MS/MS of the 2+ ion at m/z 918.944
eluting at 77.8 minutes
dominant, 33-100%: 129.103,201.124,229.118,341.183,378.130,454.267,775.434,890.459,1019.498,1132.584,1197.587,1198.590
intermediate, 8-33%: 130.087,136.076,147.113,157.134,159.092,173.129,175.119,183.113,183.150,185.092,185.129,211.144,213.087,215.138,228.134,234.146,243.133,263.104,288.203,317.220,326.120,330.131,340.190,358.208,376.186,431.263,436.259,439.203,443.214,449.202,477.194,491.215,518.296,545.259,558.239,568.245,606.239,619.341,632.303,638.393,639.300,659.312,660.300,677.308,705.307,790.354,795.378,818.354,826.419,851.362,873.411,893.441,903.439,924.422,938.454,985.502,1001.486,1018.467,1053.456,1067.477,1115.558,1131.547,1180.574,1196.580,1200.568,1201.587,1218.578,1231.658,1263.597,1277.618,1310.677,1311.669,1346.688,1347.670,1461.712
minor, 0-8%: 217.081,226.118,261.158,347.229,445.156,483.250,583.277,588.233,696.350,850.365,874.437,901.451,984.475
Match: DLFDDVIEN[+0.9840]GVTSNGLK
Match confidence: 0.99
Not ruled out: n/a
Theoretical neutral mass: 1835.8789 Da
Explained intensity: 43%
Bond coverage: 13 of 16
Measured neutral mass: 1835.873 Da
Peak annotations: y10 at 1019.498; y11 at 1132.584; y9 at 890.459; a2 at 201.124; y1-H2O at 129.103; y8 at 775.434; int FDD at 378.130; b2 at 229.118; b5 at 606.239; y10-H2O at 1001.486; b6 at 705.307; y6 at 619.341; y1 at 147.113; y5 at 518.296; b3 at 376.186; int DDV at 330.131; y12 at 1231.658; y1-NH3 at 130.087; y14 at 1461.712; b4 at 491.215; y13 at 1346.688; y4 at 431.263; y3 at 317.220; int DDVI at 443.214; y11-NH3 at 1115.558; b5-H2O at 588.233

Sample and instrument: This one is from Maribacter sp. MAR_2009_72. Recorded for this sample: strain: MAR_2009_72 (DSM 29384); material: cells; medium: HaHa_100V with 0.3 g/L casamino acids; treatment: galactose; dose: 2 g/L; time: harvest at OD600 0.25. Proteolysis: trypsin. The mass spectrometer used was Q Exactive HF, with HCD as the fragmentation method.